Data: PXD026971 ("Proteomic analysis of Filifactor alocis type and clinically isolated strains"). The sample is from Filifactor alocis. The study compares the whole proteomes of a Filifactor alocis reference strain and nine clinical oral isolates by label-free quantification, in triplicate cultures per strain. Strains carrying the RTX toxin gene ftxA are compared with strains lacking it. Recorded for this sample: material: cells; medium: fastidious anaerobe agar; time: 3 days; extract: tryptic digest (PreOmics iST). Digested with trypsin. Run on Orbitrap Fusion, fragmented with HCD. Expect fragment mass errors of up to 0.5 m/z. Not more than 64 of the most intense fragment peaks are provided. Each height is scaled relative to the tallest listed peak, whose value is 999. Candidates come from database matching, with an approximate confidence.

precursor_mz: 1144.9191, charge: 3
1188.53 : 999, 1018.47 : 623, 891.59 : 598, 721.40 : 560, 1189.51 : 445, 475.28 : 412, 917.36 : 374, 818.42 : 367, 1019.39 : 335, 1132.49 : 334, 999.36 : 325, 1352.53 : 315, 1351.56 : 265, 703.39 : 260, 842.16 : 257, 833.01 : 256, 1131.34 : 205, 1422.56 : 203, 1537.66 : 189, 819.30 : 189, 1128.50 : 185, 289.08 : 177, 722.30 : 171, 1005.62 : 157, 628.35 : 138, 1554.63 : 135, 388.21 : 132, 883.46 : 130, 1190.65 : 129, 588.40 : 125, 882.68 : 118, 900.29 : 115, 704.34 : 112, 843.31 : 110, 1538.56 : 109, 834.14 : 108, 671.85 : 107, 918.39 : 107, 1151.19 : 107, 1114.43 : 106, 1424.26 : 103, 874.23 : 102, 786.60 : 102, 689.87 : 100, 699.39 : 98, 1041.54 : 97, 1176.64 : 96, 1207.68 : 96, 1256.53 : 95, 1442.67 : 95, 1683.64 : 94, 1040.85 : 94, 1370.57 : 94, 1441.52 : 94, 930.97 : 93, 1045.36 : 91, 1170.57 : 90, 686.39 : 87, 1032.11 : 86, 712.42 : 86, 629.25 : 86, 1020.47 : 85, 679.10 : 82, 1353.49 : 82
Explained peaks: y2 at 289.08, y3 at 388.21, y4 at 475.28, y5 at 588.40, y6 at 703.39, y7 at 818.42, y8 at 917.36, y9 at 1018.47, y10 at 1131.34, y11 at 1188.53, y12 at 1351.56, y13 at 1422.56, y14 at 1537.66, b6 at 628.35, b7 at 699.39, b10 at 900.29, b11 at 999.36, b12 at 1128.50, b13 at 1256.53, b14 at 1370.57, b15 at 1441.52, b15++ at 721.40, b16 at 1554.63, b17++ at 842.16, b18++ at 891.59, b20++ at 1005.62, b21++ at 1040.85, b23++ at 1151.19, b24++ at 1207.68, y11-H2O at 1170.57, b14-H2O at 1352.53, b17-H2O++ at 833.01, y6 M+1 at 704.34, y7 M+1 at 819.30, y8 M+1 at 918.39, y9 M+1 at 1019.39, y11 M+1 at 1189.51, b14-H2O M+1 at 1353.49, b15 M+1 at 1442.67, y14 M+1 at 1538.56
Match: RVSIGDAGSGVEQNALQVLDAYGLTVDDISVNR selected as M+1
Conf.: high, 90%
Modified residues: none | Share of listed intensity explained: 78% | Bonds covered: 24 of 32 | Precursor neutral mass: 3431.735 Da (M+1 peak) | Order not fixed by the main ion series: R1-D6, G8-G10, N32-R33